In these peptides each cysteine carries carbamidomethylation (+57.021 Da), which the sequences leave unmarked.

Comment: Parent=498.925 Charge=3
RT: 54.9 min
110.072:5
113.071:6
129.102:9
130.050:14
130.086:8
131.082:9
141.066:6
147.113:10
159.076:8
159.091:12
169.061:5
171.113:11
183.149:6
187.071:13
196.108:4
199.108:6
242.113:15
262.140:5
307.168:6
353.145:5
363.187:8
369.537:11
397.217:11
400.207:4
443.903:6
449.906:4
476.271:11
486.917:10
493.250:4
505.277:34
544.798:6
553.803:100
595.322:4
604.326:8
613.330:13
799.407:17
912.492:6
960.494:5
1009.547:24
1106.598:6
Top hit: Q[+0.9840]GTTPPIWHLTDK
Assignment confidence: almost certain, 98%
Formula: C68H103N17O21 | Theoretical neutral mass: 1493.7514 Da | Bond coverage: 11 of 12 | Protein: Double-stranded RNA-specific adenosine deaminase (ADAR, P55265) | Position in protein: 346-358 | Organism: Homo sapiens | Order not fixed by the main ion series: Q1-G2
Ions assigned: 147.113: y1+, 262.140: y2+, 363.187: y3+, 476.271: y4+, 613.330: y5+, 307.168: y5++, 799.407: y6+, 400.207: y6++, 912.492: y7+, 1009.547: y8+, 505.277: y8++, 1106.598: y9+, 553.803: y9++, 604.326: y10++, 187.071: b2+, 129.102: y1-H2O+, 130.086: y1-NH3+, 595.322: y5-H2O+, 544.798: y9-H2O++, 169.061: b2-H2O+, 159.076: a2+, 493.250: precursor-NH3+++, 171.113: internal TP-CO, 199.108: internal TP, 110.072: immonium H, 159.091: immonium W

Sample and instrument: The sample comes from Homo sapiens. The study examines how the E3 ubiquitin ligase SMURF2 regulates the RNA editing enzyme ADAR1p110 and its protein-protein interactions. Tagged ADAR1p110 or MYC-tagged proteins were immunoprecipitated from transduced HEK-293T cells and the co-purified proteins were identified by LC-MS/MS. Experimental condition: strain: HEK-293T; material: cells. Digestion enzyme: trypsin. Instrument: Q Exactive (fragmentation by HCD).